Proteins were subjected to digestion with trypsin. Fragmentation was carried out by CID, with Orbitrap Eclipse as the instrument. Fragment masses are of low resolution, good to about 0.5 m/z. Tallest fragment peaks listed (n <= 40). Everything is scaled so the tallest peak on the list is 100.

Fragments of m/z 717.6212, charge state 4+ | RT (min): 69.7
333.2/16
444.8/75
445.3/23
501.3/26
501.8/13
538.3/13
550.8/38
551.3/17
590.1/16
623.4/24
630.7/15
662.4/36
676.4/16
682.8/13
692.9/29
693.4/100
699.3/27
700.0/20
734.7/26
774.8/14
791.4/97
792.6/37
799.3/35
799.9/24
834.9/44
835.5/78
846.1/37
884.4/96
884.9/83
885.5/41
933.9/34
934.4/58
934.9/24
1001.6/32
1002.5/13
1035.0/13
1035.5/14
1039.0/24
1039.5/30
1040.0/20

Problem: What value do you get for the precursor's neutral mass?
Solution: M = (m/z − 1.00728) × 4 = 2866.456 Da.

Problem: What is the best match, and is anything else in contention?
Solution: (+304.21)-NVGTDPLVVAEAHGQYLHDVDGTR
Confidence: high, 99%
Not ruled out: none

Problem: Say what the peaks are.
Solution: 333.2 y3; 501.3 b2-NH3 or b7^2; 538.3 y9^2; 590.1 y16^3; 630.7 y11^2; 662.4 y6; 676.4 b4; 693.4 y19^3; 699.3 y12^2; 734.7 y13^2; 791.4 b5; 792.6 b5 isotope; 799.3 y7; 799.9 y14^2; 834.9 y15^2; 846.1 b21^3; 884.4 y16^2; 934.4 y17^2; 1001.6 b7; 1002.5 b7 isotope; 1035.5 b17^2; 1039.5 y19^2